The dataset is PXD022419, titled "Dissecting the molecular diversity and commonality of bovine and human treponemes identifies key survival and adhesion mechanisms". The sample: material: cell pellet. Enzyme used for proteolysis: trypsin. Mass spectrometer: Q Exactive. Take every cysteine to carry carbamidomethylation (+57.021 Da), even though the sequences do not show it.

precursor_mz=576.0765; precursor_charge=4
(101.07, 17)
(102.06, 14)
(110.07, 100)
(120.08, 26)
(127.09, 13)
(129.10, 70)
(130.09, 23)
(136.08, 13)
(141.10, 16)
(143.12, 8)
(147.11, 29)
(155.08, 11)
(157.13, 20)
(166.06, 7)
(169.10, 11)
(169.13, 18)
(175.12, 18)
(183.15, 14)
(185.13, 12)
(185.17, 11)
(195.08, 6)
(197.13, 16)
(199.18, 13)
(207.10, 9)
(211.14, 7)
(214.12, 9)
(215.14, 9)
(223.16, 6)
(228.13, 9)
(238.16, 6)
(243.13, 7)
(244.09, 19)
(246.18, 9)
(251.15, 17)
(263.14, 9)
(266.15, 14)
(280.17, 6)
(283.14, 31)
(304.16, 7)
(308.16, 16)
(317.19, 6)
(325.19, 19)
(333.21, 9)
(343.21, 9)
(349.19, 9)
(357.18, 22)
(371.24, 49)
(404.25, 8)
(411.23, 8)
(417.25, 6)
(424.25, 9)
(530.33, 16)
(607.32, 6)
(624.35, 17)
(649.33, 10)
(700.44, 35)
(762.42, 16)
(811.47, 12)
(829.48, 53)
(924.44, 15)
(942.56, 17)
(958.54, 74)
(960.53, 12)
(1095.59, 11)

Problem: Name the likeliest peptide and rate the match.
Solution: NVKPGQLNEILHPVINMASVK (firm, 99%)

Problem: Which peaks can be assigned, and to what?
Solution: y1 at 147.11 | y2 at 246.18 | y3 at 333.21 | y4 at 404.25 | y6 at 649.33 | y7 at 762.42 | y9 at 958.54 | y10 at 1095.59 | b2 at 214.12 | b6 at 624.35 | y1-H2O at 129.10 | y1-NH3 at 130.09 | b3-NH3 at 325.19 | b6-NH3 at 607.32 | b6-NH3++ at 304.16 | int PGQ at 283.14 | int LNE at 357.18 | int KPGQ at 411.23 | int PVIN at 424.25 | Imm-Q at 101.07 | Imm-E at 102.06 | Imm-H at 110.07